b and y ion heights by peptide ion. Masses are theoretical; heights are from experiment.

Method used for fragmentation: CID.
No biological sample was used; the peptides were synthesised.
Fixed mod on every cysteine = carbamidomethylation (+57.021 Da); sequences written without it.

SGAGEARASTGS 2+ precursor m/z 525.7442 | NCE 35
163.071	45	y(2)
216.098	56	b(3)
264.119	157	y(3)
273.119	101	b(4)
289.648	11	y(6)^2
315.154	146	b(7)^2
351.151	168	y(4)
389.688	67	y(8)^2
394.188	34	b(9)^2
402.162	393	b(5)
418.199	146	y(9)^2
422.188	258	y(5)
444.712	393	b(10)^2
453.717	483	y(10)^2
473.199	797	b(6)
482.228	595	y(11)^2
578.289	404	y(6)
629.300	292	b(7)
649.326	999	y(7)
700.337	438	b(8)
778.369	146	y(8)
787.369	707	b(9)
835.390	561	y(9)
888.417	427	b(10)
906.428	101	y(10)
945.438	34	b(11)

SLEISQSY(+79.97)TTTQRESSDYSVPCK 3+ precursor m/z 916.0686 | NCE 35
307.143	20	y(2)
330.166	100	b(3)
404.196	440	y(3)
443.250	90	b(4)
503.265	30	y(4)
530.282	30	b(5)
590.297	40	y(5)
658.341	20	b(6)
664.301	90	y(11)^2
728.330	90	y(12)^2
745.373	30	b(7)
753.360	80	y(6)
778.854	160	y(13)^2
788.356	40	b(13)^2
829.378	140	y(14)^2
852.877	50	b(14)^2
868.387	70	y(7)
879.902	140	y(15)^2
896.393	20	b(15)^2
939.909	10	b(16)^2
955.419	50	y(8)
988.402	30	b(8)
997.423	30	b(17)^2
1001.417	230	y(16)^2
1042.451	40	y(9)
1044.933	460	y(17)^2
1078.955	40	b(18)^2
1089.450	20	b(9)
1108.962	40	y(18)^2
1122.471	30	b(19)^2
1152.478	999	y(19)^2
1171.494	100	y(10)
1190.498	20	b(10)
1209.020	370	y(20)^2
1273.541	120	y(21)^2
1300.547	20	b(22)^2

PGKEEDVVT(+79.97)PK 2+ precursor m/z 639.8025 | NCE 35
244.166	60	y(2)
283.176	20	b(3)
412.219	20	b(4)
425.180	40	y(3)
524.248	20	y(4)
541.262	20	b(5)
562.765	40	y(9)^2
591.276	999	y(10)^2
623.316	50	y(5)
656.289	30	b(6)
738.343	30	y(6)
755.357	20	b(7)
854.425	60	b(8)
867.386	10	y(7)
996.429	20	y(8)
1035.439	10	b(9)

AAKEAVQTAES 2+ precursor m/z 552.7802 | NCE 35
235.092	60	y(2)
271.176	20	b(3)
306.130	30	y(3)
400.219	30	b(4)
407.177	160	y(4)
435.738	80	b(9)^2
471.256	130	b(5)
481.743	30	y(9)^2
500.259	999	b(10)^2
517.262	60	y(10)^2
535.236	480	y(5)
570.325	410	b(6)
634.304	100	y(6)
698.383	240	b(7)
705.341	20	y(7)
799.431	100	b(8)
834.384	40	y(8)
870.468	310	b(9)
962.479	20	y(9)
999.511	40	b(10)

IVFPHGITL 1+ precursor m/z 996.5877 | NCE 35
457.281	40	b(4)
540.314	230	y(5)
594.340	110	b(5)
637.367	739	y(6)
651.361	250	b(6)
764.445	999	b(7)
784.435	410	y(7)
865.493	450	b(8)
883.504	70	y(8)

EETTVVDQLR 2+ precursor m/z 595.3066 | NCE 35
175.119	20	y(1)
259.092	30	b(2)
288.203	70	y(2)
360.140	20	b(3)
415.740	20	y(7)^2
416.262	80	y(3)
461.188	10	b(4)
466.264	50	y(8)^2
530.785	20	y(9)^2
531.289	559	y(4)
560.256	130	b(5)
630.357	999	y(5)
659.325	40	b(6)
729.425	200	y(6)
774.352	20	b(7)
830.473	100	y(7)
902.410	10	b(8)
931.521	100	y(8)
1015.494	20	b(9)

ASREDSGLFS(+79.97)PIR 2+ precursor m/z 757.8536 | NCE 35
288.203	30	y(2)
315.178	60	b(3)
323.643	20	b(6)^2
352.154	20	b(7)^2
385.256	370	y(3)
406.707	20	y(6)^2
435.218	20	y(7)^2
444.220	30	b(4)
478.734	10	y(8)^2
482.230	90	b(9)^2
536.247	20	y(9)^2
552.254	80	y(4)
559.247	380	b(5)
565.729	30	b(10)^2
600.768	60	y(10)^2
614.256	20	b(11)^2
646.279	70	b(6)
670.798	60	b(12)^2
678.819	50	y(11)^2
699.323	999	y(5)
703.301	60	b(7)
722.335	100	y(12)^2
812.407	20	y(6)
816.385	50	b(8)
869.428	20	y(7)
956.460	200	y(8)
963.453	90	b(9)
1071.487	20	y(9)
1130.451	30	b(10)
1200.530	20	y(10)
1340.588	60	b(12)

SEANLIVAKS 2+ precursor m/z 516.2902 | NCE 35
217.082	420	b(2)
234.145	330	y(2)
288.119	130	b(3)
305.182	390	y(3)
402.162	120	b(4)
404.250	579	y(4)
408.253	40	y(8)^2
463.769	999	b(9)^2
472.774	50	y(9)^2
628.330	899	b(6)
630.419	170	y(6)
727.398	370	b(7)
744.461	200	y(7)
798.436	759	b(8)
815.499	779	y(8)
926.531	160	b(9)

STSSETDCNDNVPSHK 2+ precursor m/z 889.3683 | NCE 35
371.204	40	y(3)
455.723	60	y(8)^2
468.257	999	y(4)
492.194	40	b(5)
567.325	60	y(5)
593.241	50	b(6)
681.368	270	y(6)
708.268	170	b(7)
751.812	40	y(13)^2
795.328	170	y(14)^2
796.395	80	y(7)
816.316	40	b(15)^2
845.852	20	y(15)^2
910.438	70	y(8)
982.342	50	b(9)
1070.468	320	y(9)
1097.369	280	b(10)
1185.495	180	y(10)
1211.412	120	b(11)
1286.543	300	y(11)
1310.480	629	b(12)
1415.586	30	y(12)
1494.565	10	b(14)

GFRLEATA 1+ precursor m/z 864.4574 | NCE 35
361.198	200	b(3)
474.282	110	b(4)
504.266	30	y(5)
603.325	999	b(5)
660.367	150	y(6)
674.362	160	b(6)
775.410	549	b(7)
807.436	80	y(7)

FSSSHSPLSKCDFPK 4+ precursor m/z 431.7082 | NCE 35
235.108	120	b(2)
244.166	10	y(2)
273.619	40	b(5)^2
317.135	70	b(6)^2
333.649	30	y(5)^2
364.523	80	y(9)^3
365.661	10	b(7)^2
391.234	60	y(3)
393.534	70	y(10)^3
397.697	10	y(6)^2
409.172	30	b(4)
422.203	20	b(8)^2
439.220	60	y(11)^3
441.213	20	y(7)^2
445.200	20	b(12)^3
468.231	50	y(12)^3
497.755	999	y(8)^2
506.261	10	y(4)
526.252	999	y(14)^3
529.767	230	b(10)^2
546.231	260	b(5)
589.797	100	y(10)^2
658.327	30	y(11)^2
666.292	20	y(5)
667.296	20	b(12)^2
701.843	10	y(12)^2
740.830	10	b(13)^2

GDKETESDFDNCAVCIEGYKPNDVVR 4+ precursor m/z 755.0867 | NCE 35
301.151	20	b(3)
330.850	10	y(8)^3
350.193	20	y(6)^2
373.256	30	y(3)
374.161	10	b(7)^2
414.240	30	y(7)^2
430.193	30	b(4)
431.675	40	b(8)^2
483.910	80	y(12)^3
488.283	20	y(4)
495.772	20	y(8)^2
505.209	30	b(9)^2
516.933	80	y(13)^3
524.283	160	y(9)^2
531.241	40	b(5)
540.612	30	y(14)^3
562.723	50	b(10)^2
588.804	320	y(10)^2
593.955	90	y(15)^3
602.326	20	y(5)
619.744	70	b(11)^2
631.970	200	y(16)^3
645.346	280	y(11)^2
660.284	140	b(6)
670.312	130	y(17)^3
699.378	240	y(6)
719.335	230	y(18)^3
725.361	500	y(12)^2
735.278	150	b(13)^2
773.656	20	b(20)^3
774.896	749	y(13)^2
784.812	110	b(14)^2
786.688	60	y(20)^3
806.007	20	b(21)^3
810.414	999	y(14)^2
827.473	40	y(7)
829.702	50	y(21)^3
844.021	30	b(22)^3
862.342	120	b(8)
863.385	90	y(22)^3
864.827	60	b(15)^2
882.364	30	b(23)^3
890.429	350	y(15)^2
906.399	40	y(23)^3
915.387	50	b(24)^3
921.369	60	b(16)^2
947.451	290	y(16)^2
948.409	120	b(25)^3
949.097	40	y(24)^3
985.891	40	b(17)^2
987.439	30	y(25)^3
990.537	40	y(8)
1004.964	290	y(17)^2
1009.411	90	b(9)
1014.401	10	b(18)^2
1047.558	30	y(9)
1078.499	50	y(18)^2
1095.933	20	b(19)^2
1124.438	90	b(10)
1179.528	20	y(20)^2
1238.481	20	b(11)
1265.528	10	b(22)^2

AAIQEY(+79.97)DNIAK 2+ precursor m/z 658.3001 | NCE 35
218.150	70	y(2)
256.166	70	b(3)
331.234	20	y(3)
384.224	80	b(4)
445.277	50	y(4)
513.267	180	b(5)
530.721	639	y(8)^2
560.304	90	y(5)
587.263	999	y(9)^2
622.782	60	y(10)^2
756.296	40	b(6)
803.333	370	y(6)
871.323	40	b(7)
932.376	619	y(7)
985.366	30	b(8)
1060.435	70	y(8)
1098.450	120	b(9)
1169.487	90	b(10)
1173.519	30	y(9)

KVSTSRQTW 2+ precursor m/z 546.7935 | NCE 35
205.097	30	y(1)
228.171	80	b(2)
306.145	50	y(2)
315.203	10	b(3)
394.225	10	b(7)^2
416.250	20	b(4)
444.749	190	b(8)^2
590.305	30	y(4)
659.383	40	b(6)
677.337	100	y(5)
778.384	120	y(6)
787.442	40	b(7)
865.416	999	y(7)
888.490	20	b(8)
964.485	440	y(8)